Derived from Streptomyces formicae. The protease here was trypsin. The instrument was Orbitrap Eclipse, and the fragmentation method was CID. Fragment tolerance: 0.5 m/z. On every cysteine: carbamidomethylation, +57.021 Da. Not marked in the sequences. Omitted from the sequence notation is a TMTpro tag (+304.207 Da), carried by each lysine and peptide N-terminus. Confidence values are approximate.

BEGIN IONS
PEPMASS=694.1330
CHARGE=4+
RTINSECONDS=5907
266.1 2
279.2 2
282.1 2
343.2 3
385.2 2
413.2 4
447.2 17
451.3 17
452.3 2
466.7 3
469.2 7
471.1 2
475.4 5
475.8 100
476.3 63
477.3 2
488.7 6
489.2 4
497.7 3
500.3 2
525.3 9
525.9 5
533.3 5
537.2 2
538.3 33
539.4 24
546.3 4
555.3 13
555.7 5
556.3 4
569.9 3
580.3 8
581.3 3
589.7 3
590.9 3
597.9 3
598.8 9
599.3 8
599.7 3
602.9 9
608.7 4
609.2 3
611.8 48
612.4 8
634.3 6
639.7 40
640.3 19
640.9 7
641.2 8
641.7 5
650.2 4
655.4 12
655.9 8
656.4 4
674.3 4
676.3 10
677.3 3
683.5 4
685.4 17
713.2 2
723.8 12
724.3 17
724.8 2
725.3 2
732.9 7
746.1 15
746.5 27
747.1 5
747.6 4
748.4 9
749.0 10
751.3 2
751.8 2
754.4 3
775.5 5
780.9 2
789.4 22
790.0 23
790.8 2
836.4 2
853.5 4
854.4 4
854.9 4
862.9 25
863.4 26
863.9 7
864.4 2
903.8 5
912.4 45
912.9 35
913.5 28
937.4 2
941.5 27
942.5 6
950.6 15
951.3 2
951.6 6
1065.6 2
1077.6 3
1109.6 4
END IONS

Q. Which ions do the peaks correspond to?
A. 451.3 is y1 +K, 538.3 is y2 +S, 685.4 is y3 +F, 853.5 is y5 +PA, 950.6 is y6 +P, 475.8 is y6++, 525.3 is y7++ +V, 598.8 is y8++ +F, 655.4 is y9++ +L, 748.4 is y11++ +SV, 937.4 is b6, 1065.6 is b8 +GA, 639.7 is b10++ +NV, 863.4 is b14++, 912.4 is b15++ +V, 723.8 is b12-H2O++, 452.3 is y1 isotope

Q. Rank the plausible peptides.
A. EAMEATGANVSVLFVPPAFSK
Estimated confidence: 99%

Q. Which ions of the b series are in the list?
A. b6, b8, b10, b14 and b15.

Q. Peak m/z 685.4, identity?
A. Ion y3 is the peak at m/z 685.4: the last 3 residues (FSK), charge 1+.

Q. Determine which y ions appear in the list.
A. y1, y2, y3, y5, y6, y7, y8, y9 and y11.

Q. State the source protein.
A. Succinate--CoA ligase [ADP-forming] subunit alpha (sucD, A0A291QEC2), residues 63 to 83.